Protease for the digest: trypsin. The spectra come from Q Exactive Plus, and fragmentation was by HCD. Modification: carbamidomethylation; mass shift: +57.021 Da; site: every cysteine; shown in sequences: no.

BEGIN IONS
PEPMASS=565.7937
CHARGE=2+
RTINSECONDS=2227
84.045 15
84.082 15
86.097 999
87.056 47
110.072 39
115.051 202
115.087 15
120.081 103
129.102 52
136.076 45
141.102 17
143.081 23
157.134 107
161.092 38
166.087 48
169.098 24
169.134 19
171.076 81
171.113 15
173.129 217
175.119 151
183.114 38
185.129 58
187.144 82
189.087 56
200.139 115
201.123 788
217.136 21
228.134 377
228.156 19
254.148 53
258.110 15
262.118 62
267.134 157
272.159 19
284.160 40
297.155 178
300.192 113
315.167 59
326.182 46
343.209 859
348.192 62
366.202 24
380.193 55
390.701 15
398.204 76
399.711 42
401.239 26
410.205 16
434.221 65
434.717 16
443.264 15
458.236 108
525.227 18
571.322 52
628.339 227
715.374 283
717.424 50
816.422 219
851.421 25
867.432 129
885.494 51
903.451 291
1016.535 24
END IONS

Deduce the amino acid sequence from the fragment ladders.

The precursor ion (m/z 565.7937, charge 2+) has a neutral mass of 1129.573 Da.

Take water plus a proton (19.018) as the start and read the y series from the C-terminus:
y1 175.119: +156.101 = R
y3 343.209: +168.090 = possibly A + P (order not shown)
y4 458.236: +115.027 = D
y5 571.322: +113.086 = L/I
y6 628.339: +57.017 = G
y7 715.374: +87.035 = S
y8 816.422: +101.048 = T
y9 903.451: +87.029 = S
y10 1016.535: +113.084 = L/I
Gap from the last y ion to MH+: 114.05 = possibly N, or G + G

b fragments, read from the N-terminus, starting with one proton (1.007):
b? 115.051: +114.044 = possibly N, or G + G
b? 228.134: +113.083 = L/I
b? 315.167: +87.033 = S

Combined: {114.044}LSTSGLD{168.090}R. These steps give only the mass of each gap. L = Leu or Ile.

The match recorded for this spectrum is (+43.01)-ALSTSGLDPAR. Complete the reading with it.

(+43.01)-A weighs 114.043, for the gap of 114.044.
PA weighs 168.090, for the gap of 168.090.
Peptide mass: 1129.573 Da (calculated).

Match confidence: 90%
Interpreted peaks: 175.119 = y1, 343.209 = y3, 458.236 = y4, 571.322 = y5, 628.339 = y6, 715.374 = y7, 816.422 = y8, 903.451 = y9, 1016.535 = y10, 115.051 = b1, 228.134 = b2, 315.167 = b3, 326.182 = y3-NH3, 399.711 = y8-H2O++, 297.155 = b3-H2O, 398.204 = b4-H2O, 87.056 = a1, 200.139 = a2, 141.102 = int. PA-CO, 161.092 = int. ST-CO, 169.098 = int. PA, 171.076 = int. ST-H2O, 171.113 = int. GL, 173.129 = int. LS-CO, 183.114 = int. LS-H2O, 189.087 = int. ST, 201.123 = int. LS, 86.097 = imm. L/I